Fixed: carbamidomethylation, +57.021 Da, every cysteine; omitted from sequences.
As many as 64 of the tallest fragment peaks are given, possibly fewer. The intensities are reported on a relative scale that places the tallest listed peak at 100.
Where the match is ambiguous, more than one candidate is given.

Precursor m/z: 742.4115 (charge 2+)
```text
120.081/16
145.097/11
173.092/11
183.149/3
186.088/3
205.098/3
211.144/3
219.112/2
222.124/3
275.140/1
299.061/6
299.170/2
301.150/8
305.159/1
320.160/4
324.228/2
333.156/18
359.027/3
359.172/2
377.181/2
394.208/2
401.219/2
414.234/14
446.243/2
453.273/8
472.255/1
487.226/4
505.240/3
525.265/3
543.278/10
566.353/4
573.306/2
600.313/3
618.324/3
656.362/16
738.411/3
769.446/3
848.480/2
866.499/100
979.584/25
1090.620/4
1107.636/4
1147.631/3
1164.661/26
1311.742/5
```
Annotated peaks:
* 301.150 = y_3 +D[Dehydrated]GK
* 414.234 = y_4 +I
* 543.278 = y_5 +E
* 656.362 = y_6 +L
* 769.446 = y_7 +I
* 866.499 = y_8 +P
* 979.584 = y_9 +L
* 1107.636 = y_10 +Q
* 1164.661 = y_11 +G
* 173.092 = b_2 +TA
* 320.160 = b_3 +F
* 377.181 = b_4 +G
* 505.240 = b_5 +Q
* 618.324 = b_6 +L
* 525.265 = y_5-H2O
* 848.480 = y_8-H2O
* 1090.620 = y_10-NH3
* 1147.631 = y_11-NH3
* 359.172 = b_4-H2O
* 487.226 = b_5-H2O
* 600.313 = b_6-H2O
* 145.097 = a_2
* 183.149 = int. LP-CO
* 186.088 = int. GQ
* 205.098 = int. FG
* 211.144 = int. LP
* 219.112 = int. AF
* 299.170 = int. GQL
* 324.228 = int. LPI
* 333.156 = int. FGQ
* 446.243 = int. FGQL
* 453.273 = int. PILE
* 566.353 = int. PILEI
* 120.081 = immonium F
Peptide call: TAFGQLPILEID[Dehydrated]GK 90%
Modified residues: dehydration on D12
Precursor error: +0.1 ppm
Intensity explained: 92%
Bonds covered: 10 of 13
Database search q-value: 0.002
From protein: glutathione transferase (LOC113497263, A0A7E5VWQ0)
Position in protein: 47-60

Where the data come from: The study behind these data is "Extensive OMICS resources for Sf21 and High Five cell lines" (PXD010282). Species in the dataset: Spodoptera frugiperda and Trichoplusia ni. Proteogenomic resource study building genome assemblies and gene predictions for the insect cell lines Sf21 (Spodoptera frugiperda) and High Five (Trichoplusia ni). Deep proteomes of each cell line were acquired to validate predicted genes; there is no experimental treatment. Recorded for this sample: strain: High Five; material: cells; extract: tryptic peptides, high pH reversed-phase prefractionated; method: MaxQuant Andromeda peak list, HCD FTMS. Peptides were generated by digestion with trypsin. Multiply charged fragments may be listed at their singly charged m/z, since the data were charge-deconvoluted.